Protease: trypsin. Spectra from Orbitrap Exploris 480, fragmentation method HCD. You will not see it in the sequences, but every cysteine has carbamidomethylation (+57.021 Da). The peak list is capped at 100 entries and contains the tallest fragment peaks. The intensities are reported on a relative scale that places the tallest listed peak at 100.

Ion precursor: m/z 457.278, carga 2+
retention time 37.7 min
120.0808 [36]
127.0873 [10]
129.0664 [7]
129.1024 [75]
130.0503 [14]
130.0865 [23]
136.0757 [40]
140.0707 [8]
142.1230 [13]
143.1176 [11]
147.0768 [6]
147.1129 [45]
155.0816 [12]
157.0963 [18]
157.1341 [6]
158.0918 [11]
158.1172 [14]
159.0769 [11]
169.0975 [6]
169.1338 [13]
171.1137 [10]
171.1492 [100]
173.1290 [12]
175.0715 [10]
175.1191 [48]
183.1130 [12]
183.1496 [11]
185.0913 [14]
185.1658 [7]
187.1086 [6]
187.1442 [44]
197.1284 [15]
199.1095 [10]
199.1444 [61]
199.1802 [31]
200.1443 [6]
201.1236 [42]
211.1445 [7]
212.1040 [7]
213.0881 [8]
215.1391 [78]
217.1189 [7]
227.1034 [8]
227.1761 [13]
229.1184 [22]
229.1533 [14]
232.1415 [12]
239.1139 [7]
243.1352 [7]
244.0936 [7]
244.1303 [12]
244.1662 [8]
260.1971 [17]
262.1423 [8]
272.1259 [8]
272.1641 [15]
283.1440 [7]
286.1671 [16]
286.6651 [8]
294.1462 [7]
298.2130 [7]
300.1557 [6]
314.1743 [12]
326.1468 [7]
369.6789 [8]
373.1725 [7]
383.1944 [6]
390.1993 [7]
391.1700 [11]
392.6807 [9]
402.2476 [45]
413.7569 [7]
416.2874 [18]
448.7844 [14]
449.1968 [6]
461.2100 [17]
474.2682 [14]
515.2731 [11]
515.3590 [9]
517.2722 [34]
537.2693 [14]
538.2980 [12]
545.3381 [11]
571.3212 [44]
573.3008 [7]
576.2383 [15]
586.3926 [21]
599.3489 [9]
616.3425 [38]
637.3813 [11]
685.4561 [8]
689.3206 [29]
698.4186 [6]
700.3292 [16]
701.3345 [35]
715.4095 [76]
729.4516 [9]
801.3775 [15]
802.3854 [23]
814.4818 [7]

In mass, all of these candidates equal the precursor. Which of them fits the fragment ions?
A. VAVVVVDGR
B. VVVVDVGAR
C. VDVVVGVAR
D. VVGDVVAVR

The answer is B, VVVVDVGAR. Series b and y, matched ions: 4 for A, 8 for B, 4 for C and 4 for D.

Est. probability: 99%
Matched peaks:
175.1191 y1
402.2476 y4
517.2722 y5
616.3425 y6
715.4095 y7
814.4818 y8
199.1444 b2
298.2130 b3
158.0918 y1-NH3
171.1492 a2
272.1259 int(DVG)
314.1743 int(VVD)